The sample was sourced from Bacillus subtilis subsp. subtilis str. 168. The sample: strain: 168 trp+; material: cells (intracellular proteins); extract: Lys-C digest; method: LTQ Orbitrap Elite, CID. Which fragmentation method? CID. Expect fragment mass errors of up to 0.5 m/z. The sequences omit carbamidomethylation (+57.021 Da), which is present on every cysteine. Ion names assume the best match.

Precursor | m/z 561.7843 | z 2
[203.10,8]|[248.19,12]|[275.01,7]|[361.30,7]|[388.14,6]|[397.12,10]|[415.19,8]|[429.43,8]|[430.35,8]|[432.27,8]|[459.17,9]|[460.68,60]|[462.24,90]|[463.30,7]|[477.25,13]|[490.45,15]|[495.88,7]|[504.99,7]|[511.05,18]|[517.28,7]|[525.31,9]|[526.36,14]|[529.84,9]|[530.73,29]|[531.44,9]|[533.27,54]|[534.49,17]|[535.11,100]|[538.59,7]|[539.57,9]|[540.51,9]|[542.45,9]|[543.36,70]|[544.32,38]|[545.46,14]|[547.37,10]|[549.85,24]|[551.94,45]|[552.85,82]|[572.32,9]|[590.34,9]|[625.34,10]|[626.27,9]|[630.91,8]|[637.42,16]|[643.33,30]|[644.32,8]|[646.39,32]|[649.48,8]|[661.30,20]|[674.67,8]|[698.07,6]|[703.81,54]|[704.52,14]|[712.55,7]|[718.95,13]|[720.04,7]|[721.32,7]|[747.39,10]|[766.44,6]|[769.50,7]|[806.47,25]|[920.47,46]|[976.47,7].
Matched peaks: 462.24 y4, 533.27 y5, 646.39 y6, 806.47 y7, 920.47 y8, 460.68 y8(2+), 203.10 b2, 477.25 b4, 590.34 b5, 661.30 b6, 976.47 b9, 459.17 b4-H2O, 572.32 b5-H2O, 643.33 b6-H2O, 552.85 precursor-H2O(2+), 463.30 y4 M+1
ID: TTNCLAPFAK 0.99
Modifications: only the fixed ones | Matched intensity: 40% | Backbone bonds with an ion: 6 of 9 | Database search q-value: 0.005 | Source protein: Glyceraldehyde-3-phosphate dehydrogenase 1 (gapA, P09124) | Order not fixed by the main ion series: P7-A9